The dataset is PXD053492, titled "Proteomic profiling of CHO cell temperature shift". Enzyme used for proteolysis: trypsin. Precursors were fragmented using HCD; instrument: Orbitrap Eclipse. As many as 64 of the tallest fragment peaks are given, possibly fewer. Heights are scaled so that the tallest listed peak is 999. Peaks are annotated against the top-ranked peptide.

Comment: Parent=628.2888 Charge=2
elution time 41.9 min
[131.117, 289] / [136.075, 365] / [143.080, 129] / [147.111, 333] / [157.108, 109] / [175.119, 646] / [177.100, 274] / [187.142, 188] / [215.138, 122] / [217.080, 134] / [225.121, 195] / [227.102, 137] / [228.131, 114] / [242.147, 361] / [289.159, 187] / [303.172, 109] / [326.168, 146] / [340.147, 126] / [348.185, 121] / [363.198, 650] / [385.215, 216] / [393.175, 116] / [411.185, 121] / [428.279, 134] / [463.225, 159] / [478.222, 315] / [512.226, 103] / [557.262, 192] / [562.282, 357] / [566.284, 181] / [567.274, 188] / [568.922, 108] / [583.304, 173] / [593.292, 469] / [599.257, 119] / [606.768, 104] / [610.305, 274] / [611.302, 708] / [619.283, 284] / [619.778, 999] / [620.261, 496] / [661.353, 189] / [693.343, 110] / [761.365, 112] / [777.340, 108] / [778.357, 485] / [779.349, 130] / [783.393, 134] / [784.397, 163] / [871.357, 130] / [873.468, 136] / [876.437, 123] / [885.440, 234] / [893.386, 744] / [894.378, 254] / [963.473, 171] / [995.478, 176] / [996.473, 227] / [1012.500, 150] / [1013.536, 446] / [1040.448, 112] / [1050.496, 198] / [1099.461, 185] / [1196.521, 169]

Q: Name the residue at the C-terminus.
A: Arginine, written R.

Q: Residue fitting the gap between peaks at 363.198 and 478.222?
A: The match is aspartate (D): gap 115.024, residue mass 115.027.

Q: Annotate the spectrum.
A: {"y(1)-18": 157.11, "y(1)": 175.12, "y(3)": 363.20, "b(3)": 385.22, "y(4)": 478.22, "parent-18^2": 619.28, "parent-17^2": 619.78, "b(6)": 778.36, "y(7)": 871.36, "b(7)": 893.39, "y(9)": 1099.46}

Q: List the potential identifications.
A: RVEFMDDTSR [0.98]

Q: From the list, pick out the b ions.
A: b3, b6 and b7.

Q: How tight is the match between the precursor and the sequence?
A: That is an error of -2.6 ppm, since the calculated m/z is 628.2904.